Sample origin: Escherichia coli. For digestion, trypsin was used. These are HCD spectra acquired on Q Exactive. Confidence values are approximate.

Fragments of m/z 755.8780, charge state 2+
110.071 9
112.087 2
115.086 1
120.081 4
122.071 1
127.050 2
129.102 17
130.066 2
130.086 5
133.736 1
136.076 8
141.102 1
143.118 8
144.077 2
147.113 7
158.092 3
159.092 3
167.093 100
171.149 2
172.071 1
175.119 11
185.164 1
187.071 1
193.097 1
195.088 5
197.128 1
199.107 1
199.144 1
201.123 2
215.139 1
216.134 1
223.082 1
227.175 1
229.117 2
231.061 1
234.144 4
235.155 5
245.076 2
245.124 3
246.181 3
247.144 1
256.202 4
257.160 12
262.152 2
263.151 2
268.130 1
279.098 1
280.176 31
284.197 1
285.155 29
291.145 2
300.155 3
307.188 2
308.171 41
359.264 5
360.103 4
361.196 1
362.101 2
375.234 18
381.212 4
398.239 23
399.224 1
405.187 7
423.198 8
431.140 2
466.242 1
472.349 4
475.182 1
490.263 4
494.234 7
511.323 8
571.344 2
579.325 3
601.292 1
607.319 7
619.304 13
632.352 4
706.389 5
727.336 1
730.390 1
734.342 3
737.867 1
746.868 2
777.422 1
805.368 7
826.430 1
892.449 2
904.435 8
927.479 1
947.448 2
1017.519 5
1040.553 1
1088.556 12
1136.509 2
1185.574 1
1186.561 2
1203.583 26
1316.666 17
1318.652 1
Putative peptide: H[+57.0215]LDALVADEDLSR
Probability correct: 0.70
Other contenders: [+57.0215]-HLDALVADEDLSR (confidence 0.20)
The doubt is over which residue is modified.
Neutral mass: 1509.741 Da
Peaks accounted for, assuming the first:
* 110.071 = immonium H
* 112.087 = immonium R-NH3
* 158.092 = y(1)-NH3
* 167.093 = a(1)
* 175.119 = y(1)
* 187.071 = DA internal
* 201.123 = LS internal
* 229.117 = LD internal
* 245.076 = DE internal
* 245.124 = y(2)-NH3
* 262.152 = y(2)
* 280.176 = a(2)
* 284.197 = ALV internal
* 300.155 = LDA internal
* 308.171 = b(2)
* 360.103 = DED internal
* 375.234 = y(3)
* 399.224 = DALV internal
* 405.187 = b(3)-H2O
* 423.198 = b(3)
* 431.140 = ADED internal
* 466.242 = a(4)
* 490.263 = y(4)
* 494.234 = b(4)
* 579.325 = a(5)
* 601.292 = y(5)-H2O
* 607.319 = b(5)
* 619.304 = y(5)
* 706.389 = b(6)
* 746.868 = prec-H2O++
* 777.422 = b(7)
* 805.368 = y(7)
* 892.449 = b(8)
* 904.435 = y(8)
* 1017.519 = y(9)
* 1088.556 = y(10)
* 1185.574 = y(11)-H2O
* 1186.561 = y(11)-NH3
* 1203.583 = y(11)
* 1316.666 = y(12)